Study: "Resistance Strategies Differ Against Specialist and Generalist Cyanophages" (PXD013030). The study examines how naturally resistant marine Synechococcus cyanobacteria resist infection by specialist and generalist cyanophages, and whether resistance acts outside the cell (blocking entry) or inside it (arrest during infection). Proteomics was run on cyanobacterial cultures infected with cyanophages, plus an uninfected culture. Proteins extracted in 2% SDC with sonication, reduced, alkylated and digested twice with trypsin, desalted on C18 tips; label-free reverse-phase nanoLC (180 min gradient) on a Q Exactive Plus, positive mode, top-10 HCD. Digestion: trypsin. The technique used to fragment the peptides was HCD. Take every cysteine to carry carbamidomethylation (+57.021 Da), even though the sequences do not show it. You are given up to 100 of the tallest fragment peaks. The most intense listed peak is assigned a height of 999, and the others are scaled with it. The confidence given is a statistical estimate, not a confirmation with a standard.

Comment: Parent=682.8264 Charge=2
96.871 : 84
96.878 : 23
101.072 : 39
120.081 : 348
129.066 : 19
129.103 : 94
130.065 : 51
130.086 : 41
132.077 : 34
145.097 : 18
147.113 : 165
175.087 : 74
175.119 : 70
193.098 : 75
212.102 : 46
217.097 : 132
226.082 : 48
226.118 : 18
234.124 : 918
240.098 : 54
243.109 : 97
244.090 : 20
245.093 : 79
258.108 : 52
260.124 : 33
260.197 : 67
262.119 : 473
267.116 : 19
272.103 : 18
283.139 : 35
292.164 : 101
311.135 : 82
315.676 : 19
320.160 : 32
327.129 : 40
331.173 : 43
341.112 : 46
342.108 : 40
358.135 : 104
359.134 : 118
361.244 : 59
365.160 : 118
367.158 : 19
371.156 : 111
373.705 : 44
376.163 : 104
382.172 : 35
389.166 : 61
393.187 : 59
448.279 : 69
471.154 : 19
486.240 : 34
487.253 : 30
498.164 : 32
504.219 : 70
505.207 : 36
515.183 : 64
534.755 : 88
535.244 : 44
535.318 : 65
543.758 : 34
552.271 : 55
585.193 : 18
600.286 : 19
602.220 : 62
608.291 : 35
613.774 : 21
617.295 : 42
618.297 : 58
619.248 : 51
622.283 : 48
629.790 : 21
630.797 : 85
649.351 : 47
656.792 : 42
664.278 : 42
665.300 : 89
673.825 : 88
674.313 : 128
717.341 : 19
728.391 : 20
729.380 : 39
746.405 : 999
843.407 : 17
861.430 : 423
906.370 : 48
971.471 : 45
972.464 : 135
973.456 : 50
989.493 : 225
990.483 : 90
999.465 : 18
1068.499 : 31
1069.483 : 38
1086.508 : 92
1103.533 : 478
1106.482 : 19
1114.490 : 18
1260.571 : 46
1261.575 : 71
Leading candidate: NFNQDPNSSTLK
ID confidence: 0.99
Close rivals: none
Modifications: none | Molecular formula: C57H89N17O22 | Precursor mass error: +1.1 ppm | Share of listed intensity explained: 67% | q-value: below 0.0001 | Precursor neutral mass: 1363.638 Da | Order not shown by the fragments: N1-F2, N7-S8
Explained peaks: y1 147.113, y2 260.197, y3 361.244, y4 448.279, y6 649.351, y7 746.405, y7++ 373.705, y8 861.430, y9 989.493, y10 1103.533, y10++ 552.271, b2 262.119, b3 376.163, b4 504.219, b5 619.248, y1-H2O 129.103, y1-NH3 130.086, y7-H2O 728.391, y7-NH3 729.380, y9-H2O 971.471, y9-NH3 972.464, y9-H2O++ 486.240, y10-NH3 1086.508, y10-NH3++ 543.758, y11-NH3++ 617.295, b2-NH3 245.093, b3-NH3 359.134, b5-NH3 602.220, a2 234.124, precursor-H2O++ 673.825, precursor-NH3++ 674.313, internal PN 212.102, internal NQ 243.109, internal DPN 327.129, internal NQD 358.135, internal FNQD 505.207, immonium Q 101.072, immonium F 120.081